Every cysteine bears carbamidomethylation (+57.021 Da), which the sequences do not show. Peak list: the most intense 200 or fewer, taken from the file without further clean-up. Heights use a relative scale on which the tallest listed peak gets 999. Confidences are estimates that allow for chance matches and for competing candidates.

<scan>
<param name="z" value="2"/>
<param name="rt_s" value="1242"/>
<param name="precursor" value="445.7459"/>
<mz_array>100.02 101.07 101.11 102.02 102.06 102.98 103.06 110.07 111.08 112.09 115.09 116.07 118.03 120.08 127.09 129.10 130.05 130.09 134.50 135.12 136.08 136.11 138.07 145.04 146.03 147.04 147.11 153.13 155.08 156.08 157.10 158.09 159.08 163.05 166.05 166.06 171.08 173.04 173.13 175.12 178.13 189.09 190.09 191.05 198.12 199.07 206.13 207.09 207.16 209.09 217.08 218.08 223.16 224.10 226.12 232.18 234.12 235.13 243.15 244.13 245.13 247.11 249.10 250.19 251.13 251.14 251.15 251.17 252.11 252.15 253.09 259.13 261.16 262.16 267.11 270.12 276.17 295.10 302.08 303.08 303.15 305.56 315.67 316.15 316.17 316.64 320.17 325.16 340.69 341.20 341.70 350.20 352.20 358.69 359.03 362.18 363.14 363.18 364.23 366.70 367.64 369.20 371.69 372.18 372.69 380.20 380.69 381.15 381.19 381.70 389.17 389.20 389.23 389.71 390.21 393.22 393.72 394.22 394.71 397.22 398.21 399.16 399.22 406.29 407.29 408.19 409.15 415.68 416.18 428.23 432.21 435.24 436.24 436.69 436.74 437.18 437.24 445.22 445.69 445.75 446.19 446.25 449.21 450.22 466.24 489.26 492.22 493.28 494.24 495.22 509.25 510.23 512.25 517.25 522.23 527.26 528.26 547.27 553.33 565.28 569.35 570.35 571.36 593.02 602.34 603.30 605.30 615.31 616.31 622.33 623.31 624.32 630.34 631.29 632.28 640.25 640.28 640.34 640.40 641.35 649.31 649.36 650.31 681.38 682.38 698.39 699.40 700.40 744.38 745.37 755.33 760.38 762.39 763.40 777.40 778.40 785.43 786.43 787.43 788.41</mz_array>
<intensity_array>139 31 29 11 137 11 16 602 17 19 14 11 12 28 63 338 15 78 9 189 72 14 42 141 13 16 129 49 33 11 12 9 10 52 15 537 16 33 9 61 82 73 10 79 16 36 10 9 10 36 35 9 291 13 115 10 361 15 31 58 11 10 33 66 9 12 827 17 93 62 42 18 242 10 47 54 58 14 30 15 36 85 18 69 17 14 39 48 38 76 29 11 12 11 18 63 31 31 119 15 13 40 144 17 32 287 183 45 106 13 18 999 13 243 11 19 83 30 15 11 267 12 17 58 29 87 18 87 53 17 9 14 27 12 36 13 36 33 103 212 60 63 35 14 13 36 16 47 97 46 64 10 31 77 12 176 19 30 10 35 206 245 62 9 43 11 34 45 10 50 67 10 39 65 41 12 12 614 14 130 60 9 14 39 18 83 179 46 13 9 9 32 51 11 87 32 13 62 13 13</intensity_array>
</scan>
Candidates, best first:
#1 IHLEHNK (0.99)
PTMs: none
Molecular formula: C39H63N13O11
Calculated monoisotopic mass: 889.4770 Da
Error: +0.3 ppm
Bond coverage: 6 of 6
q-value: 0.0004
Protein match: Asporin (Aspn, Q99MQ4)
Organism: Mus musculus
Measured neutral mass: 889.477 Da
Order not fixed by the main ion series: none
Peak assignments:
| m/z | ion |
|---|---|
| 101.11 | immonium K |
| 102.06 | immonium E |
| 103.06 | immonium E iso1 |
| 110.07 | immonium H |
| 111.08 | immonium H iso1 |
| 129.10 | y1-H2O |
| 130.09 | y1-NH3 |
| 147.11 | y1 |
| 223.16 | a2 |
| 243.15 | y2-H2O |
| 244.13 | y2-NH3 |
| 245.13 | y2-NH3 iso1 |
| 249.10 | internal-EH-H2O |
| 251.15 | b2 |
| 252.11 | internal-HN |
| 252.15 | b2 iso1 |
| 261.16 | y2 |
| 262.16 | y2 iso1 |
| 267.11 | internal-EH |
| 315.67 | b5++ |
| 363.14 | internal-EHN-H2O |
| 364.23 | b3 |
| 372.69 | b6++ |
| 380.20 | y6-H2O++ |
| 380.69 | y6-NH3++ |
| 381.15 | internal-EHN |
| 381.19 | y6-NH3++ iso1 |
| 389.20 | y6++ |
| 389.71 | y6++ iso1 |
| 390.21 | y6++ iso2 |
| 398.21 | y3 |
| 399.22 | y3 iso1 |
| 436.74 | precursor-H2O++ |
| 437.24 | precursor-NH3++ |
| 445.75 | precursor++ |
| 446.25 | precursor++ iso1 |
| 493.28 | b4 |
| 494.24 | internal-LEHN |
| 509.25 | y4-H2O |
| 510.23 | y4-NH3 |
| 517.25 | internal-HLEH |
| 527.26 | y4 |
| 528.26 | y4 iso1 |
| 602.34 | a5 |
| 622.33 | y5-H2O |
| 623.31 | y5-NH3 |
| 624.32 | y5-NH3 iso1 |
| 630.34 | b5 |
| 640.34 | y5 |
| 641.35 | y5 iso1 |
| 744.38 | b6 |
| 777.40 | y6 |
| 778.40 | y6 iso1 |

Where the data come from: Source species: Mus musculus. Male mice were fed a heavy-lysine SILAC diet for 3-week pulses at different ages (weaning to 7 weeks, with or without a 3-week light chase; 12–15 weeks; 42–45 weeks). The study measured new protein incorporation into cartilage, bone, skin and plasma to follow proteome turnover during skeletal growth and ageing. Sample details: treatment: pulsed SILAC heavy lysine diet. The sample was digested using trypsin. Fragmentation was done with HCD.